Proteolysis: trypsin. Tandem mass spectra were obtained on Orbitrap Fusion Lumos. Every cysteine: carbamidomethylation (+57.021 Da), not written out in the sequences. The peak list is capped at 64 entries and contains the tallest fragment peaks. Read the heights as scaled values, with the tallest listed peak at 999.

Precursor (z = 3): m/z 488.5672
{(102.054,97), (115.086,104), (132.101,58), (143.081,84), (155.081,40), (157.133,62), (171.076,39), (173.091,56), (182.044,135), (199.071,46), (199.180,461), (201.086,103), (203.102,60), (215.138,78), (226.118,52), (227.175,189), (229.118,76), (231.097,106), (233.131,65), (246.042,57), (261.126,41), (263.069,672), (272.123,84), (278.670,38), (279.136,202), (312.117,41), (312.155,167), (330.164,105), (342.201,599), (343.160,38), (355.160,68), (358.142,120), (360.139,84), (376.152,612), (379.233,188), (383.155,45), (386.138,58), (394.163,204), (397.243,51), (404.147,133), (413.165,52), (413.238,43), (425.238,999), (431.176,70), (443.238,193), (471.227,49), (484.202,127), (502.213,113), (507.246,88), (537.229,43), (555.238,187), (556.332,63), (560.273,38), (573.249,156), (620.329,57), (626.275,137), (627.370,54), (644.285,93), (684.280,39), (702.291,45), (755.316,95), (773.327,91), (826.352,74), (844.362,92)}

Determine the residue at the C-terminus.
The residue is leucine or isoleucine (L/I).

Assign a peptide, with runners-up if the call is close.
AATEEAAEALIDM[Oxidation]L - 99%

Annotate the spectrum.
102.054  immonium E
115.086  a2
132.101  y1
143.081  b2
215.138  y2-CH4SO
226.118  b3-H2O
261.126  y2-H2O
272.123  int EAA
279.136  y2
330.164  y3-CH4SO
342.201  int LID
343.160  int AAEA
355.160  b4-H2O
360.139  int TEE
376.152  y3-H2O
394.163  y3
413.238  int ALID
431.176  int ATEE
484.202  b5-H2O
502.213  b5
507.246  y4
555.238  b6-H2O
556.332  y5-CH4SO
573.249  b6
620.329  y5
626.275  b7-H2O
627.370  y6-CH4SO
644.285  b7
755.316  b8-H2O
773.327  b8
826.352  b9-H2O
844.362  b9